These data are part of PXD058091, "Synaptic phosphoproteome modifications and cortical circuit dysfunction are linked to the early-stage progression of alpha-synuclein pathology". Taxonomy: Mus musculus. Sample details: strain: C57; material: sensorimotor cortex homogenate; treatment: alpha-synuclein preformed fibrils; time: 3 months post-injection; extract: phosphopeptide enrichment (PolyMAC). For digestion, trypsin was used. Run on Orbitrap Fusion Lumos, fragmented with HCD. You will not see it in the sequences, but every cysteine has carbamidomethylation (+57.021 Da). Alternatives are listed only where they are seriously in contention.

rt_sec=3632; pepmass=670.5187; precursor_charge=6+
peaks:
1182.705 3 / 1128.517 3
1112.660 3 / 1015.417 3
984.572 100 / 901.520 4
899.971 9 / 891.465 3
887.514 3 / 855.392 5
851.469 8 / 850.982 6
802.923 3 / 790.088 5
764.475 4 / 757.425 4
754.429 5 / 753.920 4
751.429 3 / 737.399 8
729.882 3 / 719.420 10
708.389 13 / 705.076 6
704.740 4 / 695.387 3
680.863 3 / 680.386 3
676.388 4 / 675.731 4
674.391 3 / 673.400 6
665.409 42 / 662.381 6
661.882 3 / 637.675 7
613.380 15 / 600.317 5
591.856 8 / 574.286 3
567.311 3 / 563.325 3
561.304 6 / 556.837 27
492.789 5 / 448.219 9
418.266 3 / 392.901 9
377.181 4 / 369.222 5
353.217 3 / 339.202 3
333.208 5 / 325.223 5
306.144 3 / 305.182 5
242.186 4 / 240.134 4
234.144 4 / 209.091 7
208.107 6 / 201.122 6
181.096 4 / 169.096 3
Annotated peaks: 369.22 is y3 +PPR; 665.41 is y6 +PAK; 333.21 is y6^2+; 764.48 is y7 +V; 1182.71 is y11; 591.86 is y11^2+; 719.42 is y14^2+ +PGT; 802.92 is y15^2+ +S[Phospho]; 899.97 is y17^2+ +PP; 600.32 is y17^3+; 708.39 is y20^3+ +PVK; 737.40 is y21^3+ +S; 790.09 is y23^3+ +SA; 661.88 is y13-18^2+; 662.38 is y13-17^2+; 850.98 is y17-98^2+; 891.47 is y17-17^2+; 208.11 is b2-18; 209.09 is b2-17; 306.14 is b3-17; 377.18 is b4-17; 448.22 is b5-17; 561.30 is b6-17; 673.40 is b7-18; 674.39 is b7-17; 169.10 is PA internal; 240.13 is PAA internal; 242.19 is IK internal; 325.22 is PVK internal; 353.22 is PAAL internal
Assignment: QPPAALIKPASS[Phospho]PPSQSASPVKPPS[Phospho]PGTPALHVPAKPPR
ID confidence: unlikely
Also possible: QPPAALIKPASSPPSQSAS[Phospho]PVKPPS[Phospho]PGTPALHVPAKPPR [unlikely]; QPPAALIKPAS[Phospho]SPPSQSASPVKPPS[Phospho]PGTPALHVPAKPPR [unlikely]; QPPAALIKPASSPPSQS[Phospho]ASPVKPPS[Phospho]PGTPALHVPAKPPR [unlikely]
The doubt is over which residue is modified.
Likely interfering peptide: DLKPENLLLASK, charge 2, m/z 670.89; its peaks: 234.14 is y2; 305.18 is y3; 418.27 is y4; 887.51 is y8; 984.57 is y9; 1112.66 is y10